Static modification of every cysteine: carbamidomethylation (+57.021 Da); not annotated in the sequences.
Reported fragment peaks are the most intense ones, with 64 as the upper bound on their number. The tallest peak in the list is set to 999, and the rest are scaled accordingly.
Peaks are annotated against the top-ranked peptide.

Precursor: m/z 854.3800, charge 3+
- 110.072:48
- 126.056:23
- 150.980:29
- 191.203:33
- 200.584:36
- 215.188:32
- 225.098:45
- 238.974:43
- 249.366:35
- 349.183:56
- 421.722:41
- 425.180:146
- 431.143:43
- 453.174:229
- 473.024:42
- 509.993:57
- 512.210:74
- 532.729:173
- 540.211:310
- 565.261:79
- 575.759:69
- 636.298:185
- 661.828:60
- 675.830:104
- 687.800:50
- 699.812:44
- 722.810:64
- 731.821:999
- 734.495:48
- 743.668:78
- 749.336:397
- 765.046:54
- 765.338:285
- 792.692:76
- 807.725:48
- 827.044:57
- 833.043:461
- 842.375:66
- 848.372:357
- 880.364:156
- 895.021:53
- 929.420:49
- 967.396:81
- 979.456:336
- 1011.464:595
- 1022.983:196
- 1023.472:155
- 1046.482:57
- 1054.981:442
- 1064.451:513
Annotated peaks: 349.183 y3 +SSR, 565.261 y5 +SE, 636.298 y6 +A, 765.338 y7 +E, 880.364 y8 +D, 967.396 y9 +S, 1064.451 y10 +P, 532.729 y10^2+, 1011.464 y18^2+, 1054.981 y19^2+ +S, 453.174 b4, 540.211 b5 +S, 575.759 b10^2+, 675.830 b12^2+ +SL, 749.336 b13^2+ +M[Oxidation], 979.456 y18-64^2+, 1022.983 y19-64^2+, 425.180 a4, 512.210 a5, 833.043 precursor-64^3+, 848.372 precursor-18^3+, 225.098 int(HS), 110.072 Imm-H
Call: GEEHSPLERDSLM[Oxidation]PSDEASESSR
Est. probability: 0.99
Modified residues: oxidation on M13
Calculated monoisotopic mass: 2560.0984 Da
Error: +7.7 ppm
Share of listed intensity explained: 69%
Protein match: Voltage-dependent L-type calcium channel subunit beta-3 (CACNB3, P54284)
Location: 389-411

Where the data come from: organism=Homo sapiens. The protease here was trypsin. Fragmentation mode: HCD.